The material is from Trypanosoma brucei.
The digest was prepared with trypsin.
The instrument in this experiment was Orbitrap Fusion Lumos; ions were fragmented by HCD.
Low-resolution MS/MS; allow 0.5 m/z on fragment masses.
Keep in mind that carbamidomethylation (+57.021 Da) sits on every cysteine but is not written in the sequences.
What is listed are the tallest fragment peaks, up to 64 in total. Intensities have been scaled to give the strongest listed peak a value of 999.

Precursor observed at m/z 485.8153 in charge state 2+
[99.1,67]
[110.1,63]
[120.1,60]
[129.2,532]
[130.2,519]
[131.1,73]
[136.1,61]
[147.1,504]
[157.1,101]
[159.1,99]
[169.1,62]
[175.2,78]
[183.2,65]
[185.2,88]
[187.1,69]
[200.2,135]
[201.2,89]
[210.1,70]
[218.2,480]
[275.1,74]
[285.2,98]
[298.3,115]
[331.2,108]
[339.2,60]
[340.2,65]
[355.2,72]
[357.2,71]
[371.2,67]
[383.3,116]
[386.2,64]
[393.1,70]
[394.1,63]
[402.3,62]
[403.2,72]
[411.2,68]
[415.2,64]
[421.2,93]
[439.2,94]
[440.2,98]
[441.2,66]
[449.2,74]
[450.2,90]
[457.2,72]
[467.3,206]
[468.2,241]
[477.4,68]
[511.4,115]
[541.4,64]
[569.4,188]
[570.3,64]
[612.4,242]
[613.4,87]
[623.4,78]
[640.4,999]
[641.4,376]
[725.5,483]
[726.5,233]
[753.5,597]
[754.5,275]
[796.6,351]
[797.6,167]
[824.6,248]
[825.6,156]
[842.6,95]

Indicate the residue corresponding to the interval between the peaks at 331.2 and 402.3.
They sit 71.1 apart, and that matches alanine (A) (residue mass 71.0).

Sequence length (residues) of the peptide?
8 residues long.

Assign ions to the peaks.
640.4 b5 | 753.5 b6 | 129.2 a1 | 147.1 y1 | 218.2 y2 | 641.4 b5 isotope | 754.5 b6 isotope | 824.6 b7 | 612.4 a5 | 569.4 b4 | 825.6 b7 isotope | 200.2 y2-H2O | 383.3 b3 | 331.2 y3 | 159.1 imm(W) | 285.2 b4++ | 623.4 b5-NH3 | 355.2 a3 | 541.4 a4 | 402.3 y4

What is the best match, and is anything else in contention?
RLLWALAK
Confidence: 0.99
Runners-up: none in contention

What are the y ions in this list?
y1, y2, y3 and y4.